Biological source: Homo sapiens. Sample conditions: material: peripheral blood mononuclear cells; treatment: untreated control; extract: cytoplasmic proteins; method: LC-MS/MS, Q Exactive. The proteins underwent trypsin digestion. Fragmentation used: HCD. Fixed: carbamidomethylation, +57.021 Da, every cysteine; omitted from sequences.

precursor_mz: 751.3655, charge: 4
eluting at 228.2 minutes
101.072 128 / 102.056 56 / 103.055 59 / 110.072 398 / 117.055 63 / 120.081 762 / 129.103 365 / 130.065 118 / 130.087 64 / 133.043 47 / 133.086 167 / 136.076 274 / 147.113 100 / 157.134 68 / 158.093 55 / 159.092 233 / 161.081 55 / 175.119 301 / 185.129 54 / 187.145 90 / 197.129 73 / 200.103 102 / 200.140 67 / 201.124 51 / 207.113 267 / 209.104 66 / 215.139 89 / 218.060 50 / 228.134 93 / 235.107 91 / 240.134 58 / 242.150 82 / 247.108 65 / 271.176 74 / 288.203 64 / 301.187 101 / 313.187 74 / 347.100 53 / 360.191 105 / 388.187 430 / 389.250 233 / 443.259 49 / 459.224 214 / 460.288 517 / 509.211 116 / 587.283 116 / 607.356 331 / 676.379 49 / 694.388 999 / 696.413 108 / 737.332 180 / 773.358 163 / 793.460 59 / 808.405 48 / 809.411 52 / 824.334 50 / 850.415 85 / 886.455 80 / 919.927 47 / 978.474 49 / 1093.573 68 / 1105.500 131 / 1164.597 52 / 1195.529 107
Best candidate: (-17.03)-QYLAQWLEKQDWEHAANDVSFATIR
Assignment confidence: 0.99
Close rivals: none in contention
Modified residues: cyclisation to pyroglutamate on the N-terminus | Monoisotopic mass: 3001.4359 Da | Precursor error: -1.0 ppm | Share of listed intensity explained: 77% | Source protein: Signal transducer and activator of transcription 1-alpha/beta (STAT1, P42224) | Residues: 32-56 | Protein's organism: Homo sapiens | Neutral mass: 3001.433 Da | Order taken from the database: Q1-L3, E8-H14, A16-D18
Marked peaks: 101.072 = Q immonium, 102.056 = E immonium, 110.072 = H immonium, 120.081 = F immonium, 136.076 = Y immonium, 157.134 = int LA-CO, 158.093 = y1-NH3, 159.092 = W immonium, 175.119 = y1, 185.129 = int LA, 187.145 = int TI-CO, 197.129 = int TI-H2O, 200.103 = int AQ, 207.113 = int SF-CO, 209.104 = int HA, 215.139 = int TI, 235.107 = int SF, 247.108 = a2, 271.176 = y2-NH3, 288.203 = y2, 313.187 = int LAQ, 360.191 = a3, 388.187 = b3, 389.250 = y3, 443.259 = y4-NH3, 459.224 = b4, 460.288 = y4, 587.283 = b5, 607.356 = y5, 676.379 = y6-H2O, 694.388 = y6, 737.332 = b18³⁺, 773.358 = b6, 793.460 = y7, 886.455 = b7, 919.927 = b14²⁺, 1093.573 = y10, 1105.500 = b18²⁺, 1164.597 = y11